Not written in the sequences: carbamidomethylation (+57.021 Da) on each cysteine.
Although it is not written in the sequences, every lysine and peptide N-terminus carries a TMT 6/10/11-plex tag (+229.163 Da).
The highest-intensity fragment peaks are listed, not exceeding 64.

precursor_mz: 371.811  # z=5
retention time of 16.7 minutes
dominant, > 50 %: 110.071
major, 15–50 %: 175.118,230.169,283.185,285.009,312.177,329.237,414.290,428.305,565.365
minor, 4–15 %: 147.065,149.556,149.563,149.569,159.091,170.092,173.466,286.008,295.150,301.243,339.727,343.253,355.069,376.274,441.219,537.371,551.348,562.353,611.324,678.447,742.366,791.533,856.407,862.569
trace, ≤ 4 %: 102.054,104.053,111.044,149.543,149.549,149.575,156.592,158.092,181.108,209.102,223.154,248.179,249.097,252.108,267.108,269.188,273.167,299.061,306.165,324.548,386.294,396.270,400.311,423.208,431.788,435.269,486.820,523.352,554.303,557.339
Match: VVHILAHNMGLEHR
Reliability: very strong, 99%
Intensity explained: 69%
Cleavages seen: 13 of 13
Protein: Uncharacterized protein (CTHT_0007650, G0RYR7)
Species: Chaetomium thermophilum
Stretches of unproven order: none
What each peak is: 110.071 [imm H], 428.305 [b_2], 230.169 [tag ion], 565.365 [b_3], 175.118 [y_1], 329.237 [b_1], 312.177 [y_2], 283.185 [b_3++], 611.324 [y_5], 301.243 [a_1], 441.219 [y_3], 856.407 [y_7], 339.727 [b_4++], 862.569 [b_6], 678.447 [b_4], 791.533 [b_5], 742.366 [y_6], 537.371 [a_3], 295.150 [y_2-NH3], 209.102 [int. AH], 423.208 [y_3-H2O], 156.592 [y_2++], 249.097 [int. EH-H2O], 252.108 [int. HN], 396.270 [b_5++], 181.108 [int. AH-CO], 431.788 [b_6++], 400.311 [a_2], 104.053 [imm M], 306.165 [y_5++], 158.092 [y_1-NH3], 554.303 [y_4], 435.269 [int. HILA], 102.054 [imm E], 557.339 [b_8++], 267.108 [int. EH]

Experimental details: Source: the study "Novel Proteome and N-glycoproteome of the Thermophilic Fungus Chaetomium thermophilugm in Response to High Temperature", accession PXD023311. Taxon: Thermochaetoides thermophila. Sample conditions: strain: CGMCC 3.17990; material: mycelium; medium: CCM medium; time: 3 days growth; temperature: 30, 50 and 55 °C mixed in one TMT set; fraction: 9. The protease used was trypsin. Instrument = Q Exactive Plus; fragmentation = HCD.